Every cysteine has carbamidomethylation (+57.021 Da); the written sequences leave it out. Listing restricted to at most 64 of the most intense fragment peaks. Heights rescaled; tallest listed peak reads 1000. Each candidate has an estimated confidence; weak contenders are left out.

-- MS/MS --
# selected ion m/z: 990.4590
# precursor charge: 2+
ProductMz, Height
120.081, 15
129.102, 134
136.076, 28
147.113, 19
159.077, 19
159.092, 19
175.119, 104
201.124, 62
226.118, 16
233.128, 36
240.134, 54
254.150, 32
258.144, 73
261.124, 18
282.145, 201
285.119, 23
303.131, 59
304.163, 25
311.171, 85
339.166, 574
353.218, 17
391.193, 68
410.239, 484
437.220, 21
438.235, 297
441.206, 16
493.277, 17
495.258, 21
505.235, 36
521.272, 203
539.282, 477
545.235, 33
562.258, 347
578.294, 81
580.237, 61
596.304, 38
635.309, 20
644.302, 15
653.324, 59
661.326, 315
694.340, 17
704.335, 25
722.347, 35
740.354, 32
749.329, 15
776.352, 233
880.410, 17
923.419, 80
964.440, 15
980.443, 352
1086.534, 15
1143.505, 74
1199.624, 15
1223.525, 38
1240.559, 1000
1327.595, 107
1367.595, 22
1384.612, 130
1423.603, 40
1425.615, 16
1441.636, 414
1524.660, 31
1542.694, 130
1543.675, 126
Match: (pyro)-QGLGVTGGSPYGFDVGNSER
Confidence: 0.99
Modifications: cyclisation to pyroglutamate on the N-terminus | Precursor error: +0.7 ppm | Explained intensity: 92% | From protein: peptidylprolyl isomerase (BRADI_1g54970v3, A0A0Q3NSR7) | Taxon: Brachypodium distachyon
Peak assignments: 120.081 -> immonium F, 136.076 -> immonium Y, 159.077 -> int. TG, 175.119 -> y1+, 201.124 -> int. VT, 233.128 -> int. PY-CO, 240.134 -> int. GVT-H2O, 254.150 -> a3+, 258.144 -> int. GVT, 261.124 -> int. PY, 282.145 -> b3+, 303.131 -> int. TGGS, 304.163 -> y2+, 311.171 -> a4+, 339.166 -> b4+, 391.193 -> y3+, 410.239 -> a5+, 438.235 -> b5+, 505.235 -> y4+, 521.272 -> b6-H2O+, 539.282 -> b6+, 545.235 -> y5-NH3+, 562.258 -> y5+, 578.294 -> b7-H2O+, 580.237 -> int. PYGFD, 596.304 -> b7+, 635.309 -> b8-H2O+, 644.302 -> y6-NH3+, 653.324 -> b8+, 661.326 -> y6+, 722.347 -> b9-H2O+, 740.354 -> b9+, 776.352 -> y7+, 923.419 -> y8+, 980.443 -> y9+, 1143.505 -> y10+, 1223.525 -> y11-NH3+, 1240.559 -> y11+, 1327.595 -> y12+, 1367.595 -> y13-NH3+, 1384.612 -> y13+, 1441.636 -> y14+, 1524.660 -> y15-H2O+, 1542.694 -> y15+

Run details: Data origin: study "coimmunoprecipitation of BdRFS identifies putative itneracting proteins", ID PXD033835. organism=Brachypodium distachyon. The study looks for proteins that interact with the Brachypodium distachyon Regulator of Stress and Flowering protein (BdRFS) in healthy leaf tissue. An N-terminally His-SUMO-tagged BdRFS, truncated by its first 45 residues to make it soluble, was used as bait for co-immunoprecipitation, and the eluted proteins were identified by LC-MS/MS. Recorded for this sample: material: leaf; health: healthy; extract: co-immunoprecipitation eluate, in-gel trypsin digest. For digestion, trypsin was used. These spectra were measured on Q Exactive HF. Processing: isotope clusters collapsed and converted to charge 1; other peaks left as measured.